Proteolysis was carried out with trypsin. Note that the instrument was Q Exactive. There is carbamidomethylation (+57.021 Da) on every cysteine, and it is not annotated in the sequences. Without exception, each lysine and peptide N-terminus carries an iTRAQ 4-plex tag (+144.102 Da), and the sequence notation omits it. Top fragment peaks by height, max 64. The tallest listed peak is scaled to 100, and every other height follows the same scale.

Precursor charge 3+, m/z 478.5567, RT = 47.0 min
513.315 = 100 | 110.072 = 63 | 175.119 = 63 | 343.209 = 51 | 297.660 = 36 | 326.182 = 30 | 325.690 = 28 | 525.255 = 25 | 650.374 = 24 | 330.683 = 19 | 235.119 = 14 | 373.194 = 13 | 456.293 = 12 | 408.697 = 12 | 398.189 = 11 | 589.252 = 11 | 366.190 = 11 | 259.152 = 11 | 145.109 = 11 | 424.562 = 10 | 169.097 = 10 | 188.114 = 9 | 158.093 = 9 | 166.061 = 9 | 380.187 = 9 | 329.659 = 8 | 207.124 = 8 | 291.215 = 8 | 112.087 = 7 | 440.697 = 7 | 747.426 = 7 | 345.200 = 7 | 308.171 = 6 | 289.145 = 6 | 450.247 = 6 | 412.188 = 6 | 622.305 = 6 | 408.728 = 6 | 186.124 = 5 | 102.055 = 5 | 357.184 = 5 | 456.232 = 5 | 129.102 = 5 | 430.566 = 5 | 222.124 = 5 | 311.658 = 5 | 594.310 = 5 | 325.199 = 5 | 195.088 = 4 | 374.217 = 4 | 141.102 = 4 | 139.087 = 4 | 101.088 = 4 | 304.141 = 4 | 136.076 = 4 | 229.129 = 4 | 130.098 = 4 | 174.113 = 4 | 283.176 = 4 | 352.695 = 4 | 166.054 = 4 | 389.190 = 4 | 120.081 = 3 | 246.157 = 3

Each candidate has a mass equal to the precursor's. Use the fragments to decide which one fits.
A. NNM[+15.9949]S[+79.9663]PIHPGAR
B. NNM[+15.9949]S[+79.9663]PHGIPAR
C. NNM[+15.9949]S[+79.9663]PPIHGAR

Choice B, NNM[+15.9949]S[+79.9663]PHGIPAR. Matched b and y ions: 8 for A, 11 for B and 8 for C.

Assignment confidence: very high, 99%
Fragment ions: imm(H) at 110.07, imm(R-NH3) at 112.09, internal-PA-CO at 141.10, whole tag at 145.11, y1-NH3 at 158.09, internal-PA at 169.10, y1 at 175.12, internal-HG at 195.09, internal-PH-CO at 207.12, y2-NH3 at 229.13, internal-PH at 235.12, y2 at 246.16, b1 at 259.15, internal-HGI at 308.17, y3-H2O at 325.20, y6++ at 325.69, y3-NH3 at 326.18, y3 at 343.21, a2 at 345.20, b2 at 373.19, y7++ at 374.22, y8-H3PO4++ at 408.73, b6-H3PO4++ at 412.19, b7-H3PO4++ at 440.70, b3-CH4SO at 456.23, y4 at 456.29, y5 at 513.32, b4-H3PO4 at 589.25, y6 at 650.37, y7 at 747.43